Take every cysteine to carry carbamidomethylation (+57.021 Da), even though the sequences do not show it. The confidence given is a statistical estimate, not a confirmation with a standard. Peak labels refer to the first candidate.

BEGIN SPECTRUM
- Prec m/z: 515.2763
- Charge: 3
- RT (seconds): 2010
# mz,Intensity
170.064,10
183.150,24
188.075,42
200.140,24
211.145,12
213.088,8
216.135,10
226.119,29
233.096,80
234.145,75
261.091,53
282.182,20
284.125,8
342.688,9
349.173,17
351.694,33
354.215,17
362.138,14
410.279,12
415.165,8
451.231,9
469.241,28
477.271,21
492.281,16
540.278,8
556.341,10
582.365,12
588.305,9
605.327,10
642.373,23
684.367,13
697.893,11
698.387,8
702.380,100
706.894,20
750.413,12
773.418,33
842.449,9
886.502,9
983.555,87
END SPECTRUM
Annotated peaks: 234.145 -> y2; 349.173 -> y3; 477.271 -> y4; 605.327 -> y5; 702.380 -> y6; 351.694 -> y6^2; 773.418 -> y7; 886.502 -> y8; 983.555 -> y9; 492.281 -> y9^2; 642.373 -> y12^2; 706.894 -> y13^2; 261.091 -> b2; 362.138 -> b3; 842.449 -> b8; 216.135 -> y2-H2O; 588.305 -> y5-NH3; 684.367 -> y6-H2O; 342.688 -> y6-H2O^2; 697.893 -> y13-H2O^2; 698.387 -> y13-NH3^2; 415.165 -> b4-H2O; 233.096 -> a2; 183.150 -> internal-PI-CO; 200.140 -> internal-AK; 211.145 -> internal-PI; 226.119 -> internal-PQ; 282.182 -> internal-PIA; 354.215 -> internal-PQK; 410.279 -> internal-AKPI; 469.241 -> internal-PQKD
Peptide call: METAKPIAPQKDSK
Reliability: confident, 99%
Chemical formula: C66H114N18O22S; Precursor mass error: -0.3 ppm; Share of listed intensity explained: 87%; Bond coverage: 11 of 13; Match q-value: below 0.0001; Protein match: NDP-polyphosphate phosphotransferase 2 (ppk2, Q5LU04); Location: 1-14

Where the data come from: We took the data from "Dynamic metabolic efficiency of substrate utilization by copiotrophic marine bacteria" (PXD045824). Species in the dataset: Alteromonas macleodii and Ruegeria pomeroyi DSS-3. Sample conditions: strain: DSS-3; material: cells; medium: acetate. Proteins were digested with trypsin. Which instrument? Orbitrap Fusion.